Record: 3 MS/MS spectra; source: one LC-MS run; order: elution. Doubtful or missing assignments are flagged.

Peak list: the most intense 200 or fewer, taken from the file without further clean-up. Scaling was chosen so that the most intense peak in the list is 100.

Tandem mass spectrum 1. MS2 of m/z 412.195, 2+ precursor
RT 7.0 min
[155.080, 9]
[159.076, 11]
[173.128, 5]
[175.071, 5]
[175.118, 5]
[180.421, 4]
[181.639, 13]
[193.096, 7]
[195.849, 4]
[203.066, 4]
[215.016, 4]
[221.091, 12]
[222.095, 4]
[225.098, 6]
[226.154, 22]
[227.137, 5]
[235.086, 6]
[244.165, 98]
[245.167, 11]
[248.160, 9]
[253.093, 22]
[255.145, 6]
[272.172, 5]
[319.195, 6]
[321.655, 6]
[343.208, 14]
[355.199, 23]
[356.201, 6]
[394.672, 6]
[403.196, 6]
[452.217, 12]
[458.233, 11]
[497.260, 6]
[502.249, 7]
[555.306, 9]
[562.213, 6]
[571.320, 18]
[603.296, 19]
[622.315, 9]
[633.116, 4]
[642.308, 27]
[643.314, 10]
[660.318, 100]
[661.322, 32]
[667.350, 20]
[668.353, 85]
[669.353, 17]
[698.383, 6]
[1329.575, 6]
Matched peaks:
159.076 GT internal
193.096 a2
221.091 b2
222.095 b2 iso1
226.154 y2-H2O
227.137 y2-NH3
244.165 y2
245.167 y2 iso1
321.655 y6-H2O(2+)
355.199 y3-H2O
356.201 y3-H2O iso1
502.249 y4
562.213 b5-H2O
603.296 y5
642.308 y6-H2O
643.314 y6-H2O iso1
660.318 y6
661.322 y6 iso1
First choice: YGTEEPK
Confidence in the match: very strong, 98%
Chemical formula: C36H54N8O14
Calculated mass: 822.3759 Da
Explained intensity: 54%
Neutral mass: 822.375 Da
Residues the ladder does not order: P6-K7

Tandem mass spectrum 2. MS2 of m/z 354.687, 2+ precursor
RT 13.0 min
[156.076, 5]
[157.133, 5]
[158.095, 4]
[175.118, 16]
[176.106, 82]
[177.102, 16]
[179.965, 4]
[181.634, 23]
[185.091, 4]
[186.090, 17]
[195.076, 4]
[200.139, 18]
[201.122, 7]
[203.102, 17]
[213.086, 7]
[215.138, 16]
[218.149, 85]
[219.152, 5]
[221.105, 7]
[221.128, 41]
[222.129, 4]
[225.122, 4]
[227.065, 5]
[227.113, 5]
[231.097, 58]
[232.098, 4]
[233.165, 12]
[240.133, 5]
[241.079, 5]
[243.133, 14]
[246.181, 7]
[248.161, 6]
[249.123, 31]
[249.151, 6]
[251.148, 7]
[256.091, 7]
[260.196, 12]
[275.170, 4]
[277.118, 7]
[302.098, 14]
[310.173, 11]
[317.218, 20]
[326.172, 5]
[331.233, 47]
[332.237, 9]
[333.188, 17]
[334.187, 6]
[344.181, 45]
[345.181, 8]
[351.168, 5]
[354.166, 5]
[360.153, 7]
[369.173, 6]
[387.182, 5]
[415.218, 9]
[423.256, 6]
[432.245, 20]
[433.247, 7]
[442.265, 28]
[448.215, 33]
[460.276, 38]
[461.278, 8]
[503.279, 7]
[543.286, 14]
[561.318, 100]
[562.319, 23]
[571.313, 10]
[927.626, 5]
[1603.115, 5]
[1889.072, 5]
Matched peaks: nothing assigned
First choice: not identified
Neutral mass: 707.359 Da

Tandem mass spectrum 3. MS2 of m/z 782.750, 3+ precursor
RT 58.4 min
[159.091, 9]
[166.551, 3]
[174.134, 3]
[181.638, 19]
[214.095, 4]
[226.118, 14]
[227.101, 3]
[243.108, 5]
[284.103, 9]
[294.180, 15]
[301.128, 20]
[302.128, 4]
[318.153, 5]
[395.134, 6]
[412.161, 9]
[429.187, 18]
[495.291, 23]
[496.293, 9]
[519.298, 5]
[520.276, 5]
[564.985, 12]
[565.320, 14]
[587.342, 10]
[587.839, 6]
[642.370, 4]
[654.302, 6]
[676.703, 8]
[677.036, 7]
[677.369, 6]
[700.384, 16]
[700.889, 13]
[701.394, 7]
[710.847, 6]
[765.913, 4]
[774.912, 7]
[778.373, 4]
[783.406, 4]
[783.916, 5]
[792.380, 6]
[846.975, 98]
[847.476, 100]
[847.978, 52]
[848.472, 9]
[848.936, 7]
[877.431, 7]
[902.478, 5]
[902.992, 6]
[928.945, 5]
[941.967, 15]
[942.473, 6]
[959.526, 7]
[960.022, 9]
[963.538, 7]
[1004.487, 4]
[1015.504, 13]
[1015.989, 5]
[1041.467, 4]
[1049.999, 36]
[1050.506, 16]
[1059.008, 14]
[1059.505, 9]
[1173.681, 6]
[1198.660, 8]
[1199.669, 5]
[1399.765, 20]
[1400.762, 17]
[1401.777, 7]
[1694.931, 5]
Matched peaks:
159.091 imm. W
226.118 QP internal
227.101 PE internal
243.108 NQ internal
284.103 b2-NH3
294.180 PPV internal
301.128 b2
302.128 b2 iso1
412.161 b3-NH3
429.187 b3
495.291 y5
496.293 y5 iso1
520.276 PPVPE internal
587.342 y11(2+)
587.839 y11(2+) iso1
642.370 y6
654.302 b5
700.384 y13(2+)
700.889 y13(2+) iso1
701.394 y13(2+) iso2
846.975 y16(2+)
847.476 y16(2+) iso1
847.978 y16(2+) iso2
848.472 y16(2+) iso3
902.478 y17-NH3(2+)
959.526 y18(2+)
960.022 y18(2+) iso1
963.538 y9
1173.681 y11
1399.765 y13
1400.762 y13 iso1
1401.777 y13 iso2
First choice: WNQPQPPVPEPIAHLFPPGPK
Confidence in the match: strong, 90%
Chemical formula: C113H164N28O27
Calculated mass: 2345.2321 Da
Explained intensity: 65%
Neutral mass: 2345.228 Da
Residues the ladder does not order: W1-N2, P4-Q5, P6-V8, P9-E10, P11-I12, A13-L15, P17-K21

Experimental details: This sample is of Saccharomyces cerevisiae origin. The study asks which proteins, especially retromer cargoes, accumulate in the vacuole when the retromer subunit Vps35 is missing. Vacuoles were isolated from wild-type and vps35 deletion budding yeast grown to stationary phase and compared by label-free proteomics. Proteins were proteolysed with trypsin. Instrument = Orbitrap Eclipse; fragmentation = HCD.